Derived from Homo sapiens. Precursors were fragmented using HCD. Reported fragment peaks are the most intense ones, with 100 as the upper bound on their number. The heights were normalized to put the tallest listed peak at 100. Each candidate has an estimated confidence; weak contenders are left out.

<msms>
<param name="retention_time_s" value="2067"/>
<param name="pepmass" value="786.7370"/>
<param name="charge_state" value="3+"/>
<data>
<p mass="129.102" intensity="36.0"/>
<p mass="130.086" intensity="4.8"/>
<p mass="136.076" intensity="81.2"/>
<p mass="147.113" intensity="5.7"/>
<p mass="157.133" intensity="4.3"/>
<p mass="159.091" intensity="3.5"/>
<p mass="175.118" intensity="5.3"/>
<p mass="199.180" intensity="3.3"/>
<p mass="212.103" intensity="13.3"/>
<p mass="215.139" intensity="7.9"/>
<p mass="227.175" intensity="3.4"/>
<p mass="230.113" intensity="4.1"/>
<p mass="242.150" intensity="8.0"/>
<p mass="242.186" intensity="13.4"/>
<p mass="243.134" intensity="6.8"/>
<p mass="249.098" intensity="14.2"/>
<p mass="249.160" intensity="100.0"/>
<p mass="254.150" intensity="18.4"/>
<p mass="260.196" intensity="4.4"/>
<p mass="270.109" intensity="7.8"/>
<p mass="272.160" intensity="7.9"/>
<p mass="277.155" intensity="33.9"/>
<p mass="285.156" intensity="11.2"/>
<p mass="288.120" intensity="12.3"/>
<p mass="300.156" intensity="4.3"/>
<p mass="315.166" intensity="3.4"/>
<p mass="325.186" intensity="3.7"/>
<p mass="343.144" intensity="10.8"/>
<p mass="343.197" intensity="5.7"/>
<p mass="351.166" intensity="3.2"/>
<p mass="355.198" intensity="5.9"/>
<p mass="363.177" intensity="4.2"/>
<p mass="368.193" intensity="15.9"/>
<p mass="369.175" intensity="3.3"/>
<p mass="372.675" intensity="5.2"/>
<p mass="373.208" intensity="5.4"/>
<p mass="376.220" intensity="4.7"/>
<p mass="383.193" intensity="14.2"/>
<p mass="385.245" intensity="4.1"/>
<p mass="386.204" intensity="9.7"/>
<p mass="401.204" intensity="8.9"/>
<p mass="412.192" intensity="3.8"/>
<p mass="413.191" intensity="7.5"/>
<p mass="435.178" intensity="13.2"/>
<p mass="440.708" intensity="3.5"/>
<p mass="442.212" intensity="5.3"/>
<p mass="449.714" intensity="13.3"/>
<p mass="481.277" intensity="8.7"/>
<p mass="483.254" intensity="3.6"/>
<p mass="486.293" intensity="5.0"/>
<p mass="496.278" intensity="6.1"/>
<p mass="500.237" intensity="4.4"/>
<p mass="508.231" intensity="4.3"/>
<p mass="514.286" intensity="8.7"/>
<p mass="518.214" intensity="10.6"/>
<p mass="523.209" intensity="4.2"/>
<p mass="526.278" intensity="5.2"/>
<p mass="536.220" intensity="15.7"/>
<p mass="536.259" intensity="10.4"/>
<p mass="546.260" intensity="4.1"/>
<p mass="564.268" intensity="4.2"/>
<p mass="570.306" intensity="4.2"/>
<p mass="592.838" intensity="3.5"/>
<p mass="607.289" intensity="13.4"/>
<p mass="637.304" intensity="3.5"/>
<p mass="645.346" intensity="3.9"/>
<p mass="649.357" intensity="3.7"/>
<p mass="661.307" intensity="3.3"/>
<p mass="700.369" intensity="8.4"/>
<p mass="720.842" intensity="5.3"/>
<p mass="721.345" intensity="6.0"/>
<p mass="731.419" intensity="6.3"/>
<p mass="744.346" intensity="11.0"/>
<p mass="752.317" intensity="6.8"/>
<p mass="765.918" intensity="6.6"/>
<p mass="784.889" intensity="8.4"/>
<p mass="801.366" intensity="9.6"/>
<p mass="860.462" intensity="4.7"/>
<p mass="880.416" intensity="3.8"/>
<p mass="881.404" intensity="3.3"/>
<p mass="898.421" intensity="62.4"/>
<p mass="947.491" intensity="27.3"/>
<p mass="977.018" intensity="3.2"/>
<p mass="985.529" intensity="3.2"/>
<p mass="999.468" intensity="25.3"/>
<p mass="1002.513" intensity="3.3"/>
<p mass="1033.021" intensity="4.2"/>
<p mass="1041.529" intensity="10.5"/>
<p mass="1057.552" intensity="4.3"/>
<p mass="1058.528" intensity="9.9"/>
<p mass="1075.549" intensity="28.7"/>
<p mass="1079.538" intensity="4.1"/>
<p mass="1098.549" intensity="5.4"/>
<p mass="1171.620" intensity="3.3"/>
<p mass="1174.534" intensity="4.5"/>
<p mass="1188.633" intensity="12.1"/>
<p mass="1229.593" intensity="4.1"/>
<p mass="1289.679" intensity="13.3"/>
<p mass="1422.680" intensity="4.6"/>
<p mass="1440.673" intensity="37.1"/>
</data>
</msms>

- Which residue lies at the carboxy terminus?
  Lysine, symbol K.

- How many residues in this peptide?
  Residue count: 21.

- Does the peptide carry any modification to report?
  Yep: carbamidomethylation on C18.

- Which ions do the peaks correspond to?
  147.113 y1+; 376.220 y3+; 607.289 y5+; 744.346 y6+; 372.675 y6++; 801.366 y7+; 898.421 y8+; 449.714 y8++; 999.468 y9+; 500.237 y9++; 1440.673 y13+; 720.842 y13++; 784.889 y14++; 1041.529 y19++; 277.155 b2+; 564.268 b5+; 129.102 y1-H2O+; 130.086 y1-NH3+; 880.416 y8-H2O+; 881.404 y8-NH3+; 440.708 y8-H2O++; 1033.021 y19-NH3++; 546.260 b5-H2O+; 249.160 a2+; 199.180 internal LL-CO; 212.103 internal PN; 215.139 internal TL; 227.175 internal LL; 230.113 internal TQ; 242.186 internal LK; 243.134 internal LE; 254.150 internal GTL-H2O; 270.109 internal EGT-H2O; 272.160 internal GTL; 288.120 internal EGT; 300.156 internal LEG; 343.144 internal PNM; 355.198 internal VTPG; 363.177 internal PGHA; 385.245 internal GTLL; 401.204 internal LEGT; 442.212 internal PNMV; 523.209 internal PGHAC[Carbamidomethyl]; 136.076 immonium Y; 721.345 y13++ isotope

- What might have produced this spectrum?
  - YLEGTLLKPNMVTPGHAC[Carbamidomethyl]TQK | almost certain, 99%

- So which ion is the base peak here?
  The peak at m/z 249.160 belongs to a2+, i.e. the first 2 residues (YL), charge 1+, minus CO.

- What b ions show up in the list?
  b2 and b5.

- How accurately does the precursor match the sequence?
  Using the theoretical m/z of 786.7363, one obtains an error of +0.8 ppm.